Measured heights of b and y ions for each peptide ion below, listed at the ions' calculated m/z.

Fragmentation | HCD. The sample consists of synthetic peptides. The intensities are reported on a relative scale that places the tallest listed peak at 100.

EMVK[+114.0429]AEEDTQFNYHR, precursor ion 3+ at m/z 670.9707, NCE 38
175.12	88	y1
238.12	10	y3++
261.09	35	b2
295.15	17	y4++
312.18	26	y2
475.24	44	y3
589.28	73	y4
736.35	100	y5
864.41	37	y6
965.46	38	y7
1080.49	24	y8
1209.53	21	y9
1338.57	19	y10
1409.61	19	y11

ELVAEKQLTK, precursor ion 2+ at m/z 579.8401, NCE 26
147.11	20	y1
243.13	70	b2
248.16	19	y2
342.20	21	b3
361.24	7	y3
409.24	16	y7++
413.24	6	b4
458.78	90	y8++
489.30	12	y4
515.32	28	y9++
542.28	7	b5
617.40	25	y5
670.38	3	b6
746.44	30	y6
798.44	5	b7
817.48	100	y7
911.52	8	b8
916.55	59	y8
1012.57	9	b9

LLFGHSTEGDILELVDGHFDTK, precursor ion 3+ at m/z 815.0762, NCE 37
147.11	19	y1
227.18	16	b2
248.16	36	y2
363.19	10	y3
410.19	2	y7++
459.72	3	y8++
510.26	22	y4
529.25	11	b10++
568.32	16	b5
647.31	16	y5
655.36	11	b6
704.34	37	y6
756.40	5	b7
819.36	38	y7
885.45	9	b8
918.43	31	y8
942.47	5	b9
1031.52	20	y9
1057.49	100	b10
1160.56	15	y10
1170.58	38	b11
1273.64	5	y11
1283.66	5	b12
1412.71	5	b13

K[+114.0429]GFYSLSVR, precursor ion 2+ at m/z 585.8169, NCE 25
175.12	20	y1
274.19	9	y2
300.17	33	b2
361.22	32	y3
447.24	53	b3
474.30	21	y4
561.34	64	y5
610.30	36	b4
697.33	10	b5
724.40	90	y6
810.41	18	b6
871.47	100	y7
897.45	4	b7
928.49	75	y8
996.51	9	b8

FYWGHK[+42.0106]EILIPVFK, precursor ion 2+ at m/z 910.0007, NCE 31
147.11	13	y1
294.18	57	y2
311.14	7	b2
393.25	6	y3
490.30	100	y4
495.73	3	b7++
552.27	5	b8++
554.24	2	b4
603.39	8	y5
608.81	7	b9++
633.38	12	y10++
661.90	6	y11++
665.35	2	b10++
691.30	9	b5
716.47	4	y6
754.93	13	y12++
829.55	3	y7
836.47	2	y13++
861.40	17	b6
958.60	9	y8
990.45	25	b7
1103.53	38	b8
1128.70	6	y9
1216.61	48	b9
1322.78	6	y11
1329.70	34	b10

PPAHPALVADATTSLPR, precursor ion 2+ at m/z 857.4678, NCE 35
175.12	3	y1
195.11	8	b2
266.15	20	b3
272.17	9	y2
385.26	2	y3
403.21	70	b4
472.29	3	y4
485.26	3	b10++
500.26	3	b5
520.78	2	b11++
571.30	5	b6
573.34	2	y5
674.38	3	y6
684.38	5	b7
724.90	7	y14++
745.42	34	y7
760.41	1	y15++
783.45	3	b8
808.94	11	y16++
854.49	2	b9
860.45	6	y8
931.48	14	y9
969.52	5	b10
1030.55	13	y10
1040.55	2	b11
1143.64	9	y11
1214.67	10	y12
1311.73	100	y13
1442.76	1	b15
1448.79	4	y14
1519.82	6	y15
1616.88	2	y16

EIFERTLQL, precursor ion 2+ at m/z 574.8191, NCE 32
132.10	15	y1
243.13	33	b2
260.16	7	y2
373.24	4	y3
388.70	2	b6++
445.24	2	b7++
630.39	11	y5
675.35	5	b5
759.44	21	y6
776.39	11	b6
889.48	33	b7
906.50	100	y7
1017.54	8	b8
1019.59	2	y8

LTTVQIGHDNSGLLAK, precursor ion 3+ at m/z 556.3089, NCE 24
147.11	2	y1
215.14	28	b2
218.15	3	y2
316.19	1	b3
477.75	2	y9++
506.26	7	y10++
562.81	8	y11++
626.84	17	y12++
676.37	19	y13++
702.41	1	y7
726.89	100	y14++
777.42	33	y15++
817.44	2	y8
1011.52	3	y10
1124.61	1	y11

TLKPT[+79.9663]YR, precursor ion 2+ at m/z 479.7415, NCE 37
175.12	83	y1
215.14	31	b2
308.63	6	y4++
338.18	100	y2
372.68	22	y5++
616.25	16	y4
744.34	22	y5

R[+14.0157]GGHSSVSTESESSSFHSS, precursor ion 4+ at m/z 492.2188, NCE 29
193.08	5	y2
211.62	4	b4++
255.13	5	b5++
282.62	3	y5++
298.65	29	b6++
330.14	45	y3
348.18	62	b7++
369.66	11	y7++
391.70	52	b8++
422.23	18	b4
442.22	29	b9++
477.21	33	y4
506.74	89	b10++
509.26	6	b5
550.26	67	b11++
564.24	62	y5
596.29	14	b6
614.78	19	b12++
651.27	59	y6
695.36	52	b7
738.31	100	y7
782.39	17	b8
867.35	13	y8
883.44	10	b9
1012.48	6	b10

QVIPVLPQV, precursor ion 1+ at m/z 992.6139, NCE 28
228.13	20	b2
246.14	3	y2
341.22	41	b3
343.20	100	y3
438.27	15	b4
456.28	25	y4
537.34	48	b5
650.42	39	b6
652.40	54	y6
747.48	1	b7
765.49	9	y7

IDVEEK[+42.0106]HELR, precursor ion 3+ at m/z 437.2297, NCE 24
175.12	2	y1
229.12	14	b2
288.20	4	y2
362.71	3	y5++
417.25	5	y3
427.23	6	y6++
491.75	19	y7++
541.29	59	y8++
554.30	9	y4
598.80	100	y9++
724.41	5	y5
853.45	7	y6
982.50	7	y7
1022.48	1	b8